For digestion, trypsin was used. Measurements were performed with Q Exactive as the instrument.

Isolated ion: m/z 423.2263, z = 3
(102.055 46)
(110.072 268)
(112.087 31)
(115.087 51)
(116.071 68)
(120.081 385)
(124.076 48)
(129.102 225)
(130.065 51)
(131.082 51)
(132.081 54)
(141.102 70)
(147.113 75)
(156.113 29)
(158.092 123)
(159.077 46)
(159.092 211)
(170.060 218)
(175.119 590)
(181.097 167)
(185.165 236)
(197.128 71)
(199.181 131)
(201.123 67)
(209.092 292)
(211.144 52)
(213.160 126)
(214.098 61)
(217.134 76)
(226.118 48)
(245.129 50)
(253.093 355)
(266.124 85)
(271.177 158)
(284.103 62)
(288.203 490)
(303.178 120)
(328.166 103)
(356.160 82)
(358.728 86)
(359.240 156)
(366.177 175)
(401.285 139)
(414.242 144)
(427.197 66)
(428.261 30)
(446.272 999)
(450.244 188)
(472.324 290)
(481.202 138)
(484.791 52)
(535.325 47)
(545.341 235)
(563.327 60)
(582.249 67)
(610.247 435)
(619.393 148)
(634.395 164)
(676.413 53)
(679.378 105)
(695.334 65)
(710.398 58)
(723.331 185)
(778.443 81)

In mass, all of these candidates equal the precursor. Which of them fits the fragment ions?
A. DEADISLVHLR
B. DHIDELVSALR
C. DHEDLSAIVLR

B
Counting the matched b and y ions gives 2 for A, 10 for B and 4 for C.

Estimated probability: 99%
Fragment annotation: 446.272 y4 | 175.119 y1 | 288.203 y2 | 610.247 b5 | 253.093 b2 | 110.072 imm(H) | 185.165 int. LV-28 | 545.341 y5 | 723.331 b6 | 366.177 b3 | 271.177 y2-17 | 359.240 y3 | 481.202 b4 | 213.160 int. LV | 158.092 y1-17 | 582.249 a5 | 695.334 a6 | 131.082 int. SA-28 | 159.077 int. SA | 102.055 imm(E) | 112.087 imm(R-17) | 428.261 y4-18